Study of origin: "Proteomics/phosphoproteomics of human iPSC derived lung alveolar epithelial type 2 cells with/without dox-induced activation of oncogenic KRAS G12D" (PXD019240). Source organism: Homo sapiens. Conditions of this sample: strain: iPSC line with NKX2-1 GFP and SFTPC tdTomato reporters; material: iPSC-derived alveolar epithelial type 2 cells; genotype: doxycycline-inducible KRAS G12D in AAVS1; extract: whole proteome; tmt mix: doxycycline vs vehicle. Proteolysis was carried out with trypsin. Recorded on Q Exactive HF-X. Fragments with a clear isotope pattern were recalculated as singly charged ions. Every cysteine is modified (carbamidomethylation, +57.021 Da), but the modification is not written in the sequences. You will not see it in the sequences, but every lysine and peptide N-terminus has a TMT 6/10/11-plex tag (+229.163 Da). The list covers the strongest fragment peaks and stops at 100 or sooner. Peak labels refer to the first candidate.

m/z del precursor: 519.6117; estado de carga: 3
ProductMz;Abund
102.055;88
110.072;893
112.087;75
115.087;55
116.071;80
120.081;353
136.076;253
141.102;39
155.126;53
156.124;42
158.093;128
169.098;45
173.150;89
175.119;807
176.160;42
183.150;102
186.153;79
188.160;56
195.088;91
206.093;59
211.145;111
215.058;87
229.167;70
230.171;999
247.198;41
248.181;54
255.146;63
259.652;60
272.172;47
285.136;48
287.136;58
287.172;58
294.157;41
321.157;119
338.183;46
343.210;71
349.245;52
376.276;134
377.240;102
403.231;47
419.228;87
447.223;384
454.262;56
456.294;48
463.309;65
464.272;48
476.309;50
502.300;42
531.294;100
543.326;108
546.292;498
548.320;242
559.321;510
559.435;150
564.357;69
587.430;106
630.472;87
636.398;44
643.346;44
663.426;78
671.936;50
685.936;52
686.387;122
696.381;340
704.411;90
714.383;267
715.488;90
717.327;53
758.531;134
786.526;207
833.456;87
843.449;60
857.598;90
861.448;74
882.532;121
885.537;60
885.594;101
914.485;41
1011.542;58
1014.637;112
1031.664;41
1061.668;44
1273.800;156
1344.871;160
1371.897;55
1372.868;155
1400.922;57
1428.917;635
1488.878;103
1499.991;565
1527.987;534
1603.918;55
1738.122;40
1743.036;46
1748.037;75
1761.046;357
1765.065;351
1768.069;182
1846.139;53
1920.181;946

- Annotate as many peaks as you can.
  102.06	immonium E
110.07	immonium H
112.09	immonium R-17
120.08	immonium F
158.09	y(1)-17
175.12	y(1)
230.17	tag ion
287.14	y(2)-17
294.16	internal HGV
403.23	y(3)
419.23	a(2)
447.22	b(2)
502.30	y(4)
546.29	b(3)
559.32	y(5)
643.35	b(4)
686.39	a(5)
696.38	y(6)
714.38	b(5)
833.46	a(6)
843.45	y(7)
861.45	b(6)
914.49	y(8)
1011.54	y(9)

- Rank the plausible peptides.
  GCVPAFHGVVER (99%)

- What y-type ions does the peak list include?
  y1, y3, y4, y5, y6, y7, y8 and y9.